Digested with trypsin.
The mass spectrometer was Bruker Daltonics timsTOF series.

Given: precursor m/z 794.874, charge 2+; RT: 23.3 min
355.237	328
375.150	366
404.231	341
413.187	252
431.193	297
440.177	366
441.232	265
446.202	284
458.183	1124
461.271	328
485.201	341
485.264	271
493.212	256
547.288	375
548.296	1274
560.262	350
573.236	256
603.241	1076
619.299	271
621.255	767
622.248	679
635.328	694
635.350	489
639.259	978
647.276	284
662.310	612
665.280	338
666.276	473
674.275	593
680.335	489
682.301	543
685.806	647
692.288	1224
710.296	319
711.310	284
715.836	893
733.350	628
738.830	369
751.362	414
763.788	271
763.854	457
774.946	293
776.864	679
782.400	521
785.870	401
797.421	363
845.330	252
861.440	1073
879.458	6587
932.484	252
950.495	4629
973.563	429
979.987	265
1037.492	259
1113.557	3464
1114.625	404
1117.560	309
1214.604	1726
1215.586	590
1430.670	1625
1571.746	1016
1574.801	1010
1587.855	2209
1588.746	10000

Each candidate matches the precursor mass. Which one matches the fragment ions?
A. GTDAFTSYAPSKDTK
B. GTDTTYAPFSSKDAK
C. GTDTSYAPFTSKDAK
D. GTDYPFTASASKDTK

B fits best.

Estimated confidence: 99%
Peak labels: y4 = 461.271, y5 +S = 548.296, y6 +S = 635.328, y7 +F = 782.400, y8 +P = 879.458, y9 +A = 950.495, y10 +Y = 1113.557, y11 +T = 1214.604, y13 +DT = 1430.670, y13(2+) = 715.836, b4 = 375.150, b6 +TY = 639.259, b7 +A = 710.296, y8-H2O = 861.440, y9-H2O = 932.484, b5-H2O = 458.183, b6-H2O = 621.255, b7-H2O = 692.288, a7 = 682.301, precursor-H2O(2+) = 785.870, precursor = 1588.746, int. PFSSK = 547.288, int. PFSSKD = 662.310